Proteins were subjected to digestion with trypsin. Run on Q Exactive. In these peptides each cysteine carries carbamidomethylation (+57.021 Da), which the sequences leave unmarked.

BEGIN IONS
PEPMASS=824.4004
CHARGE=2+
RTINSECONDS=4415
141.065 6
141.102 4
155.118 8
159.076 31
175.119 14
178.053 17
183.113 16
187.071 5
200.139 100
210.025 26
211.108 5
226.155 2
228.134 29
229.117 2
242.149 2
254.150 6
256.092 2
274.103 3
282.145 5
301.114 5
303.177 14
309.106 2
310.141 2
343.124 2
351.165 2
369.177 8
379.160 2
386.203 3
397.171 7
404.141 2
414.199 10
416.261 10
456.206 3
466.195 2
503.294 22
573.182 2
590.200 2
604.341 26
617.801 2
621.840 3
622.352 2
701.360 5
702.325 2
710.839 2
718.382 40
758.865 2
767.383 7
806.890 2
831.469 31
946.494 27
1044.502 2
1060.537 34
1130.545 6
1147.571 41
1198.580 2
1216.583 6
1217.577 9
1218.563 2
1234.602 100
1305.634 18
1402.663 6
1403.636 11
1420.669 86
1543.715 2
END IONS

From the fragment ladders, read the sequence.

The precursor sits at m/z 824.4004 with charge 2+, so the neutral mass is 1646.786 Da.

y series from the C-terminal end, starting value H2O + H+ (19.018):
y1 175.119: +156.101 = R
y2 303.177: +128.058 = Q
y3 416.261: +113.084 = L/I
y4 503.294: +87.033 = S
y5 604.341: +101.047 = T
y6 718.382: +114.041 = N
y7 831.469: +113.087 = L/I
y8 946.494: +115.025 = D
y9 1060.537: +114.043 = N
y10 1147.571: +87.034 = S
y11 1234.602: +87.031 = S
y12 1305.634: +71.032 = A
y13 1420.669: +115.035 = a gap consistent with D
The gap from the last y ion to the whole peptide (MH+) is 227.12, which corresponds to a gap that could be A + R, or L/I + N, or Q + V

From a start of one proton (1.007), the b ions read from the N-terminal end:
b2 228.134: +227.127 = a gap that could be A + R, or L/I + N, or Q + V
b ion 414.199: +186.065 = a gap that could be W, or A + D, or E + G

So far the sequence reads [227.127 Da][115.035 Da]ASSNDLNTSLQR, with masses in place of the unread parts. Read L as L or I.

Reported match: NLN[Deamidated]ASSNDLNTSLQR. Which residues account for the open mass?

Gap 227.127 -> NL (227.127)
Gap 115.035 -> N[Deamidated] (115.027)
The peptide's calculated mass is 1646.786 Da.

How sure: very high, 99%
Marked peaks:
y1 175.119
y2 303.177
y3 416.261
y4 503.294
y5 604.341
y6 718.382
y7 831.469
y8 946.494
y9 1060.537
y10 1147.571
y11 1234.602
y11²⁺ 617.801
y12 1305.634
y13 1420.669
y13²⁺ 710.839
y14²⁺ 767.383
b2 228.134
b4 414.199
y6-NH3 701.360
y10-NH3 1130.545
y11-H2O 1216.583
y11-NH3 1217.577
y13-H2O 1402.663
y13-NH3 1403.636
y13-NH3²⁺ 702.325
y14-NH3²⁺ 758.865
b2-NH3 211.108
b4-NH3 397.171
a2 200.139
a4 386.203
AS-H2O internal 141.065
AS internal 159.076
N[Deamidated]A internal 187.071
LN[Deamidated] internal 229.117
LQ internal 242.149
N[Deamidated]AS-H2O internal 256.092
N[Deamidated]AS internal 274.103
SSND internal 404.141